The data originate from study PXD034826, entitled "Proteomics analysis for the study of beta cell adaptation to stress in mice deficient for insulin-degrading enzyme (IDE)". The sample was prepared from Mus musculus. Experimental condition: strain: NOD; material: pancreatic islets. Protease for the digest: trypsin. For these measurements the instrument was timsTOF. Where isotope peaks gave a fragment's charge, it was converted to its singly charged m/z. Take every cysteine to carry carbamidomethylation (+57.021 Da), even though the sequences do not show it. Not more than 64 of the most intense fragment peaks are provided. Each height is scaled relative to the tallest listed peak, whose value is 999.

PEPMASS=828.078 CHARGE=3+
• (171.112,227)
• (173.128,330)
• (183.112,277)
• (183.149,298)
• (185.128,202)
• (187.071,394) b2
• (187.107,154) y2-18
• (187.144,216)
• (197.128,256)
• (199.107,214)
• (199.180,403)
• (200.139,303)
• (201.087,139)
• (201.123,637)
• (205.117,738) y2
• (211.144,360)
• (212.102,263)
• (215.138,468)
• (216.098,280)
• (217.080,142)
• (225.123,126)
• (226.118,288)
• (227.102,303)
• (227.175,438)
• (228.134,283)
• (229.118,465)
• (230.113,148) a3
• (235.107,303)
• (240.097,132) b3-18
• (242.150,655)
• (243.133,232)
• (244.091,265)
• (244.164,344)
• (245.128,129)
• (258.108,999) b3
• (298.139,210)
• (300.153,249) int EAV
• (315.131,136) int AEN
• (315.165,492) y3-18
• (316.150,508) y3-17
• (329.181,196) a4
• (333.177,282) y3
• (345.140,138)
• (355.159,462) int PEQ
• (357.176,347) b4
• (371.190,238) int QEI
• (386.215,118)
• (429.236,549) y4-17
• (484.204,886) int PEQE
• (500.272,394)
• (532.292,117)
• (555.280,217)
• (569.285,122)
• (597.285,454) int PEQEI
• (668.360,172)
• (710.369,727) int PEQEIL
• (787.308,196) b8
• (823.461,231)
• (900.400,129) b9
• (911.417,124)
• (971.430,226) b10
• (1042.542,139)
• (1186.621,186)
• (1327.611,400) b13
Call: GEAVDEGEIAENLPEQEILIQSV, probability 90%
Modifications: none
Elemental formula: C106H172N26O42
Calculated monoisotopic mass: 2481.2122 Da
Backbone bonds with an ion: 9 of 22
Organism: Mus musculus
Precursor neutral mass: 2481.212 Da
Peptide ends: one end was not made by the enzyme
Residues whose order the peaks leave open: G1-E2, D5-E8, E11-L13, P14-I20, S22-V23